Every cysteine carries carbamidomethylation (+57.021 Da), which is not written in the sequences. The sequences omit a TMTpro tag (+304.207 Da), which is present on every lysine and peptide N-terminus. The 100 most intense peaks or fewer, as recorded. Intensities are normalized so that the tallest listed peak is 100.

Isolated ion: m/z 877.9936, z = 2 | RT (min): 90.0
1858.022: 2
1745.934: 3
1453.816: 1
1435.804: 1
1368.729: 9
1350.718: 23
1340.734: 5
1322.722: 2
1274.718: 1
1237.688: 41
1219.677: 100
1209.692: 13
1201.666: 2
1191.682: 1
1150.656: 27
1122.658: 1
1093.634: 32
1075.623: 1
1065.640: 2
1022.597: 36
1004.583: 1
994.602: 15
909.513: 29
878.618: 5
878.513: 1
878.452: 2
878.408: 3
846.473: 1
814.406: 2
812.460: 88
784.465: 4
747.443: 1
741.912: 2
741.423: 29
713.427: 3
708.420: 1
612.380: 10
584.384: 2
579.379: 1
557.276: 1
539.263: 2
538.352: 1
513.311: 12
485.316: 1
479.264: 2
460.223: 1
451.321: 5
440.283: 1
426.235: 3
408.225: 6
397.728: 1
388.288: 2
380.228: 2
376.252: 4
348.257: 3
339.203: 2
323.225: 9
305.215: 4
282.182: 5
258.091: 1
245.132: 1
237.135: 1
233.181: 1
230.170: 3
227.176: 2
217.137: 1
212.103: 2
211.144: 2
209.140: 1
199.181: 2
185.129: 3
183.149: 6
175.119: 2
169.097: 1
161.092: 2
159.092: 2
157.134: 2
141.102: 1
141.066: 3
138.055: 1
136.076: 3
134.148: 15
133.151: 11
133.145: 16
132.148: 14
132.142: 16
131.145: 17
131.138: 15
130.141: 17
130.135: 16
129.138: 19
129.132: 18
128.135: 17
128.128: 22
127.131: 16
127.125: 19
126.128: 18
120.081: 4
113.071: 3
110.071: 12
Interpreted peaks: 110.071 (immonium H) | 126.128 (tag reporter) | 127.125 (tag reporter) | 127.131 (tag reporter) | 128.128 (tag reporter) | 128.135 (tag reporter) | 129.132 (tag reporter) | 129.138 (tag reporter) | 130.135 (tag reporter) | 130.141 (tag reporter) | 131.138 (tag reporter) | 131.145 (tag reporter) | 132.142 (tag reporter) | 132.148 (tag reporter) | 133.145 (tag reporter) | 133.151 (tag reporter) | 134.148 (tag reporter) | 141.102 (int(AP-CO)) | 157.134 (int(IA-CO)) | 161.092 (y2) | 169.097 (int(AP)) | 183.149 (int(PI-CO)) | 185.129 (int(IA)) | 199.181 (int(IL-CO)) | 209.140 (int(HV-CO)) | 211.144 (int(PI)) | 217.137 (int(MI-CO)) | 227.176 (int(IL)) | 237.135 (int(HV)) | 245.132 (int(MI)) | 282.182 (int(API)) | 305.215 (whole tag) | 339.203 (int(PIAG)) | 348.257 (a1) | 376.252 (b1) | 426.235 (int(PIAGS)) | 485.316 (a2) | 513.311 (b2) | 557.276 (int(PIAGSM)) | 584.384 (a3) | 612.380 (b3) | 713.427 (a4) | 741.423 (b4) | 784.465 (a5) | 812.460 (b5) | 846.473 (y9) | 909.513 (b6) | 994.602 (a7) | 1004.583 (b7-H2O) | 1022.597 (b7) | 1065.640 (a8) | 1075.623 (b8-H2O) | 1093.634 (b8) | 1122.658 (a9) | 1150.656 (b9) | 1209.692 (a10) | 1219.677 (b10-H2O) | 1237.688 (b10) | 1340.734 (a11) | 1350.718 (b11-H2O) | 1368.729 (b11)
Assignment: AHVEAPIAGSMILAA
Confidence: 0.99
Molecular formula: C72[13C]7H132N18[15N]2O22S | Bonds covered: 12 of 14 | Cleavage: one end was not made by the enzyme | Residues whose order the peaks leave open: none

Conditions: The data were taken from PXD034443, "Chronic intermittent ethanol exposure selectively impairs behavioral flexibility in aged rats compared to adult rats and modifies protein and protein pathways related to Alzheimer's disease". The sample under study is from Rattus norvegicus. The proteins were cleaved with trypsin. Which instrument? Q Exactive HF.